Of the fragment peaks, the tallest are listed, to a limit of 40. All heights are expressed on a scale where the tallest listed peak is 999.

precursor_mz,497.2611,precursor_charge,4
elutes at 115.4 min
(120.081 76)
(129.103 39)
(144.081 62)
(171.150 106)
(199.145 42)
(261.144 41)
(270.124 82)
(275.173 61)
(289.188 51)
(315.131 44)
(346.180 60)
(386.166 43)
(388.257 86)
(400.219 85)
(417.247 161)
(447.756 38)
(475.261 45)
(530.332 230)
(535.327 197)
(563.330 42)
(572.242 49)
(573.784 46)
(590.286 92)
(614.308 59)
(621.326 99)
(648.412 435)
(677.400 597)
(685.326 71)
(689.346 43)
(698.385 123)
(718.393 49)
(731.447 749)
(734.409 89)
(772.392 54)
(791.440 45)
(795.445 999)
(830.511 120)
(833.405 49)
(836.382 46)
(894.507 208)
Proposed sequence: IEIEEILNAQDKN(deam)GDRK - favoured, 75%; or another sequence or form - outside chance, 25%
What each peak is:
y1-H2O 129.103
y4 475.261
y10²⁺ 573.784
y5 590.286
b5 614.308
y11-H2O²⁺ 621.326
y6 718.393
y7 833.405

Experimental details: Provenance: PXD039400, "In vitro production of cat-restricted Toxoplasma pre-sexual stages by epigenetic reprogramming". The study covers Homo sapiens and Toxoplasma gondii RH. Conditions of this sample: strain: RH AP2XII-1 mAID / AP2XI-2 mAID; material: infected human foreskin fibroblast cells; genotype: AP2XII-1 and AP2XI-2 conditional double knockdown (auxin-inducible degron); treatment: indole-3-acetic acid (AP2 depletion); time: 48 h; medium: DMEM with 10% fetal bovine serum. Proteins were digested with trypsin. MS instrument: Q Exactive HF.